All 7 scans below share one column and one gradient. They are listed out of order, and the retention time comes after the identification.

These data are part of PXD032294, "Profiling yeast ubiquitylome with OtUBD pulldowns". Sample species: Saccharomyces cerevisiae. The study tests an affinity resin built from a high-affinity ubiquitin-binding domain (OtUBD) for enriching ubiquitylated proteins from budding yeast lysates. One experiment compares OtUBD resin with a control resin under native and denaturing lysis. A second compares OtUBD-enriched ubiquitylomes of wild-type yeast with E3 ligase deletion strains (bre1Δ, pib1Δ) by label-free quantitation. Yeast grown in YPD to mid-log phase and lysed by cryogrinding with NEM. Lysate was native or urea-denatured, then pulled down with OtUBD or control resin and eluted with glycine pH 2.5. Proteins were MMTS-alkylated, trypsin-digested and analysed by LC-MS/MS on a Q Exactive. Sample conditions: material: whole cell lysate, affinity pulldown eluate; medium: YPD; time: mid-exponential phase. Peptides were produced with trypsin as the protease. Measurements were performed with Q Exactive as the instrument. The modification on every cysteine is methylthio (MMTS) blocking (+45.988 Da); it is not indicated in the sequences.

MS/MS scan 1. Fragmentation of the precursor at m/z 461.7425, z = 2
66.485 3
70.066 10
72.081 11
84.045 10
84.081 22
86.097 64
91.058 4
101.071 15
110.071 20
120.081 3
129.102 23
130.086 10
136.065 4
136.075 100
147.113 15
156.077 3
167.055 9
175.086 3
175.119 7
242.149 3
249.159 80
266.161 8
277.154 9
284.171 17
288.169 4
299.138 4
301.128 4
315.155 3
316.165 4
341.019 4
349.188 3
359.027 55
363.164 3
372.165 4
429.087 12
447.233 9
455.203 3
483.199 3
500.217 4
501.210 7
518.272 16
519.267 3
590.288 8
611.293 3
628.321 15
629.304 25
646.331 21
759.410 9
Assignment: YIQAYHK [0.99]
Fragment matches:
66.485 3 none
70.066 10 none
72.081 11 none
84.045 10 imm(Q-NH3)
84.081 22 imm(K-NH3)
86.097 64 imm(L/I)
91.058 4 none
101.071 15 imm(Q)
110.071 20 imm(H)
120.081 3 none
129.102 23 y1-H2O+
130.086 10 y1-NH3+
136.065 4 none
136.075 100 imm(Y)
147.113 15 y1+
156.077 3 none
167.055 9 none
175.086 3 none
175.119 7 none
242.149 3 internal IQ
249.159 80 a2+
266.161 8 y2-H2O+
277.154 9 b2+
284.171 17 y2+
288.169 4 none
299.138 4 none
301.128 4 internal YH
315.155 3 y5-NH3++
316.165 4 none
341.019 4 none
349.188 3 none
359.027 55 none
363.164 3 internal QAY
372.165 4 internal AYH
429.087 12 none
447.233 9 y3+
455.203 3 none
483.199 3 none
500.217 4 none
501.210 7 none
518.272 16 y4+
519.267 3 none
590.288 8 none
611.293 3 none
628.321 15 none
629.304 25 y5-NH3+
646.331 21 y5+
759.410 9 y6+
RT: 30.0 min

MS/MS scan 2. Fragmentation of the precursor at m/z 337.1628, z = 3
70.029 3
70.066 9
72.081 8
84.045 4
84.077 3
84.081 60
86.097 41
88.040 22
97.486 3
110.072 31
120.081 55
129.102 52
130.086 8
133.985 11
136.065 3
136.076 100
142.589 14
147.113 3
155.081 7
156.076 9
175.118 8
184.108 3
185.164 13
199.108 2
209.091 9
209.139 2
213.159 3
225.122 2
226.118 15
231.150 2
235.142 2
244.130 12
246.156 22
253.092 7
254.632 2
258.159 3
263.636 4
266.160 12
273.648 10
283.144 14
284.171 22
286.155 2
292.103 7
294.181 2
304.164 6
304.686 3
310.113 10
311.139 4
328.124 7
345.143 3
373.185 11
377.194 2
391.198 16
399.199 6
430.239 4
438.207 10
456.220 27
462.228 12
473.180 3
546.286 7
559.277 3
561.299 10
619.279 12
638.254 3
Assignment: DKFYGDHK [0.99]
Fragment matches:
70.029 3 none
70.066 9 none
72.081 8 none
84.045 4 none
84.077 3 none
84.081 60 imm(K-NH3)
86.097 41 none
88.040 22 a1+
97.486 3 none
110.072 31 imm(H)
120.081 55 imm(F)
129.102 52 y1-H2O+
130.086 8 y1-NH3+
133.985 11 none
136.065 3 none
136.076 100 imm(Y)
142.589 14 y2++
147.113 3 y1+
155.081 7 none
156.076 9 none
175.118 8 none
184.108 3 none
185.164 13 none
199.108 2 none
209.091 9 none
209.139 2 none
213.159 3 none
225.122 2 none
226.118 15 b2-H2O+
231.150 2 none
235.142 2 none
244.130 12 b2+
246.156 22 none
253.092 7 internal DH
254.632 2 none
258.159 3 none
263.636 4 none
266.160 12 y2-H2O+
273.648 10 none
283.144 14 internal FY-CO
284.171 22 y2+
286.155 2 none
292.103 7 none
294.181 2 none
304.164 6 none
304.686 3 none
310.113 10 internal GDH
311.139 4 internal FY
328.124 7 none
345.143 3 none
373.185 11 b3-H2O+
377.194 2 none
391.198 16 b3+
399.199 6 y3+
430.239 4 none
438.207 10 y4-H2O+
456.220 27 y4+
462.228 12 none
473.180 3 internal YGDH
546.286 7 none
559.277 3 none
561.299 10 none
619.279 12 y5+
638.254 3 none
RT: 23.2 min

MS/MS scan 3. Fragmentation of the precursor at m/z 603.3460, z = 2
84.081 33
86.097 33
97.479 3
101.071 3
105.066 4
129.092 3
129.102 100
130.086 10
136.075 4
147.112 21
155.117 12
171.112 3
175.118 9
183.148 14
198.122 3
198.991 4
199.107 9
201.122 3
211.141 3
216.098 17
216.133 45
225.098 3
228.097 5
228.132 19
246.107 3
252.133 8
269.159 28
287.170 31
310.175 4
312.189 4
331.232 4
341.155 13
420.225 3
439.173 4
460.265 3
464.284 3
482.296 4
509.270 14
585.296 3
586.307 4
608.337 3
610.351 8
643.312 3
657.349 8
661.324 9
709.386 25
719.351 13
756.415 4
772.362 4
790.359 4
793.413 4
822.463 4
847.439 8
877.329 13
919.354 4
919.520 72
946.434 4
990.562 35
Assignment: SKAPITVAQYK [0.99]
Fragment matches:
84.081 33 imm(K-NH3)
86.097 33 imm(L/I)
97.479 3 none
101.071 3 imm(Q)
105.066 4 none
129.092 3 none
129.102 100 y1-H2O+
130.086 10 y1-NH3+
136.075 4 imm(Y)
147.112 21 y1+
155.117 12 none
171.112 3 internal VA
175.118 9 none
183.148 14 internal PI-CO
198.122 3 b2-H2O+
198.991 4 none
199.107 9 b2-NH3+
201.122 3 internal TV
211.141 3 internal PI
216.098 17 none
216.133 45 b2+
225.098 3 none
228.097 5 none
228.132 19 none
246.107 3 none
252.133 8 none
269.159 28 b3-H2O+
287.170 31 b3+
310.175 4 y2+
312.189 4 internal PIT
331.232 4 none
341.155 13 none
420.225 3 y3-H2O+
439.173 4 none
460.265 3 y8++
464.284 3 none
482.296 4 internal PITVA
509.270 14 y4+
585.296 3 none
586.307 4 none
608.337 3 y5+
610.351 8 internal PITVAQ
643.312 3 none
657.349 8 none
661.324 9 none
709.386 25 y6+
719.351 13 none
756.415 4 none
772.362 4 none
790.359 4 none
793.413 4 none
822.463 4 y7+
847.439 8 none
877.329 13 none
919.354 4 none
919.520 72 y8+
946.434 4 none
990.562 35 y9+
RT: 52.5 min

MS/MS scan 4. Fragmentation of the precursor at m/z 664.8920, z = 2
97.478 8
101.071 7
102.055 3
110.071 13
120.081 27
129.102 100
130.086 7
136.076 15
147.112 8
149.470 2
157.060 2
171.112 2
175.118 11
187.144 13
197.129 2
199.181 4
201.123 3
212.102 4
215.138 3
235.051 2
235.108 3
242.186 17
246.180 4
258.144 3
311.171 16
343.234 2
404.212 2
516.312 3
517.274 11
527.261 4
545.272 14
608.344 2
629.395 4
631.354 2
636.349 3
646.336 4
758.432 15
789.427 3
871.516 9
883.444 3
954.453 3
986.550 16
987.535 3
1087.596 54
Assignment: LKTDLELLVER [0.99]
Fragment matches:
97.478 8 none
101.071 7 none
102.055 3 imm(E)
110.071 13 none
120.081 27 none
129.102 100 none
130.086 7 none
136.076 15 none
147.112 8 none
149.470 2 none
157.060 2 none
171.112 2 none
175.118 11 y1+
187.144 13 none
197.129 2 none
199.181 4 none
201.123 3 none
212.102 4 none
215.138 3 none
235.051 2 none
235.108 3 none
242.186 17 b2+
246.180 4 none
258.144 3 none
311.171 16 none
343.234 2 b3+
404.212 2 none
516.312 3 y4+
517.274 11 none
527.261 4 none
545.272 14 none
608.344 2 y10++
629.395 4 y5+
631.354 2 none
636.349 3 none
646.336 4 none
758.432 15 y6+
789.427 3 none
871.516 9 y7+
883.444 3 none
954.453 3 none
986.550 16 y8+
987.535 3 none
1087.596 54 y9+
RT: 112.2 min

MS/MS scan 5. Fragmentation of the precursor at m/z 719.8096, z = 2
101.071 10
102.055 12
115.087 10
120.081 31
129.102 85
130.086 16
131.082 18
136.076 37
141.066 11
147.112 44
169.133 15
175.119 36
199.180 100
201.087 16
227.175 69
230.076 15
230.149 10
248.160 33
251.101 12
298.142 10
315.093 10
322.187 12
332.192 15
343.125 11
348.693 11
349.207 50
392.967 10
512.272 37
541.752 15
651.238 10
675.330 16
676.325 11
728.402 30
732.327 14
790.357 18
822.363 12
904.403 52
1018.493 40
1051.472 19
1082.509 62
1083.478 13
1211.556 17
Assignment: ASDNFNDYYTTK [0.99]
Fragment matches:
101.071 10 none
102.055 12 none
115.087 10 none
120.081 31 imm(F)
129.102 85 y1-H2O+
130.086 16 y1-NH3+
131.082 18 a2+
136.076 37 imm(Y)
141.066 11 b2-H2O+
147.112 44 y1+
169.133 15 none
175.119 36 none
199.180 100 none
201.087 16 none
227.175 69 none
230.076 15 none
230.149 10 y2-H2O+
248.160 33 y2+
251.101 12 none
298.142 10 none
315.093 10 none
322.187 12 none
332.192 15 none
343.125 11 none
348.693 11 none
349.207 50 y3+
392.967 10 none
512.272 37 y4+
541.752 15 none
651.238 10 none
675.330 16 y5+
676.325 11 none
728.402 30 none
732.327 14 none
790.357 18 y6+
822.363 12 none
904.403 52 y7+
1018.493 40 none
1051.472 19 y8+
1082.509 62 none
1083.478 13 none
1211.556 17 none
RT: 68.2 min

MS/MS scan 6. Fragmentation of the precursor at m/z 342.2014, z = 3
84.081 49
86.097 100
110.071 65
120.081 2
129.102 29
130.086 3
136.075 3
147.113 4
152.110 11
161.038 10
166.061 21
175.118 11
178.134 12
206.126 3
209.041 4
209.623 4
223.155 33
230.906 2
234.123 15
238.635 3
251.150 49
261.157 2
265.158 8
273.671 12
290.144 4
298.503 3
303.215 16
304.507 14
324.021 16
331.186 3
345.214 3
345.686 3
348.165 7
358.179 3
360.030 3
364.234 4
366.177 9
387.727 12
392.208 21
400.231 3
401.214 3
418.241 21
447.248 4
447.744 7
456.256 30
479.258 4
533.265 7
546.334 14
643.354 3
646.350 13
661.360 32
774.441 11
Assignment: LHLDKDRK [0.99]
Fragment matches:
84.081 49 imm(K-NH3)
86.097 100 imm(L/I)
110.071 65 imm(H)
120.081 2 none
129.102 29 y1-H2O+
130.086 3 y1-NH3+
136.075 3 none
147.113 4 y1+
152.110 11 y2++
161.038 10 none
166.061 21 none
175.118 11 none
178.134 12 none
206.126 3 none
209.041 4 none
209.623 4 y3++
223.155 33 a2+
230.906 2 none
234.123 15 none
238.635 3 none
251.150 49 b2+
261.157 2 none
265.158 8 y4-NH3++
273.671 12 y4++
290.144 4 none
298.503 3 none
303.215 16 y2+
304.507 14 y7+++
324.021 16 none
331.186 3 y5++
345.214 3 none
345.686 3 none
348.165 7 none
358.179 3 none
360.030 3 none
364.234 4 b3+
366.177 9 internal HLD
387.727 12 y6++
392.208 21 none
400.231 3 y3-H2O+
401.214 3 y3-NH3+
418.241 21 y3+
447.248 4 y7-H2O++
447.744 7 y7-NH3++
456.256 30 y7++
479.258 4 b4+
533.265 7 none
546.334 14 y4+
643.354 3 y5-H2O+
646.350 13 none
661.360 32 y5+
774.441 11 y6+
RT: 19.8 min

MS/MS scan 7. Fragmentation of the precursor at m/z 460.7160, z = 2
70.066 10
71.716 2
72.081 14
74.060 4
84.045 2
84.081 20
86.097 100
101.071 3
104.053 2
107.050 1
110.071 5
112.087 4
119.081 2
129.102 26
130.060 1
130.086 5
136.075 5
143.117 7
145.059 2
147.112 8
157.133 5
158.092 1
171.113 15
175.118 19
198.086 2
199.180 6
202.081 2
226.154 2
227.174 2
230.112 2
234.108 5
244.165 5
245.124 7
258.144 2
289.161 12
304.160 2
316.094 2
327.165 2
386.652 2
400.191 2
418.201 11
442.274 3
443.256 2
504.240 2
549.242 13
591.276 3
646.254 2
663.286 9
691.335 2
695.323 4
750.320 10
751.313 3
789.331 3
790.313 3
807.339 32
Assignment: LGSNMENR [0.99]
Fragment matches:
70.066 10 none
71.716 2 none
72.081 14 none
74.060 4 none
84.045 2 imm(E-H2O)
84.081 20 none
86.097 100 imm(L/I)
101.071 3 none
104.053 2 imm(M)
107.050 1 none
110.071 5 none
112.087 4 imm(R-NH3)
119.081 2 none
129.102 26 none
130.060 1 none
130.086 5 none
136.075 5 none
143.117 7 a2+
145.059 2 internal GS
147.112 8 none
157.133 5 none
158.092 1 y1-NH3+
171.113 15 b2+
175.118 19 y1+
198.086 2 none
199.180 6 none
202.081 2 internal SN
226.154 2 none
227.174 2 none
230.112 2 none
234.108 5 none
244.165 5 none
245.124 7 none
258.144 2 b3+
289.161 12 y2+
304.160 2 none
316.094 2 none
327.165 2 none
386.652 2 none
400.191 2 y3-H2O+
418.201 11 y3+
442.274 3 none
443.256 2 none
504.240 2 none
549.242 13 y4+
591.276 3 none
646.254 2 y5-NH3+
663.286 9 y5+
691.335 2 none
695.323 4 none
750.320 10 y6+
751.313 3 none
789.331 3 y7-H2O+
790.313 3 y7-NH3+
807.339 32 y7+
RT: 28.7 min